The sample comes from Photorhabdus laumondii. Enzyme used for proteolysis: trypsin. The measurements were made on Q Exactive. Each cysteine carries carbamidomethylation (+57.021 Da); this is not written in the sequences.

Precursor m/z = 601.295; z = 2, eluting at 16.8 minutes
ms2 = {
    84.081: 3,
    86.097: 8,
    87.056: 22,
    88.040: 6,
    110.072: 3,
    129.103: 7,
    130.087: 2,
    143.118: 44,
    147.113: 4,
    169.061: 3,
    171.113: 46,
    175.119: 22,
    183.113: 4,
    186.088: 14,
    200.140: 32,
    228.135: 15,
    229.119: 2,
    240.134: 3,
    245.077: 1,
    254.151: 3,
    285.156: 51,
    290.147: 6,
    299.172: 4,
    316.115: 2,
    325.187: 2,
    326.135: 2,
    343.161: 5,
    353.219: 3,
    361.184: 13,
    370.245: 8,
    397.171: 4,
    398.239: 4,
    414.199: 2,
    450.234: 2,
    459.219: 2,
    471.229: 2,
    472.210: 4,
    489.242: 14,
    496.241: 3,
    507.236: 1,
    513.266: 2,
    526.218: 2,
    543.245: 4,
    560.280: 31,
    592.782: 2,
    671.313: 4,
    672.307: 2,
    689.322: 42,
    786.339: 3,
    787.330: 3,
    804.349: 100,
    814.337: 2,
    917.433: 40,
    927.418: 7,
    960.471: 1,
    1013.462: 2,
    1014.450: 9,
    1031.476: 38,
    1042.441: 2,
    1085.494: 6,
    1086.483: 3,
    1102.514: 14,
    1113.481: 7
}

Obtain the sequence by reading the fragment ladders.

Converting the precursor at m/z 601.295 (2+) to neutral mass gives 1200.575 Da.

With water plus a proton (19.018) as the starting point, the y ladder from the C-terminus reads:
y1 175.119: +156.101 = R
y2 290.147: +115.028 = D
y3 361.184: +71.037 = A
y4 489.242: +128.058 = Q
y5 560.280: +71.038 = A
y6 689.322: +129.042 = E
y7 804.349: +115.027 = D
y8 917.433: +113.084 = L/I
y9 1031.476: +114.043 = N
y10 1102.514: +71.038 = A
Final y -> MH+: 99.07 = V

b ladder as read from the N-terminus, with a proton (1.007) as the base:
b2 171.113: +170.106 = a gap that fits A + V, or G + L/I (order open)
b3 285.156: +114.043 = N
b4 398.239: +113.083 = L/I
b5 513.266: +115.027 = D

Match: VANLDEAQADR, calculated mass 1200.573 Da. These steps cannot tell L from I.

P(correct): 0.99
Ion assignments:
* 804.349 = y7
* 285.156 = b3
* 171.113 = b2
* 143.118 = a2
* 689.322 = y6
* 917.433 = y8
* 1031.476 = y9
* 200.140 = internal-NL-CO
* 560.280 = y5
* 175.119 = y1
* 87.056 = N immonium
* 228.135 = internal-NL
* 186.088 = internal-AN
* 489.242 = y4
* 1102.514 = y10
* 361.184 = y3
* 1014.450 = y9-NH3
* 370.245 = a4
* 86.097 = L/I immonium
* 1085.494 = y10-NH3
* 290.147 = y2
* 88.040 = D immonium
* 343.161 = internal-NLD
* 299.172 = internal-ANL
* 671.313 = y6-H2O
* 472.210 = y4-NH3
* 398.239 = b4
* 786.339 = y7-H2O
* 787.330 = y7-NH3
* 1086.483 = y10-NH3 isotope
* 496.241 = b5-NH3
* 229.119 = internal-LD
* 592.782 = precursor-NH3++
* 316.115 = internal-DEA
* 414.199 = internal-ANLD
* 459.219 = y8++
* 513.266 = b5
* 672.307 = y6-H2O isotope
* 471.229 = y4-H2O
* 1013.462 = y9-H2O
* 245.077 = internal-DE
* 507.236 = y9-H2O++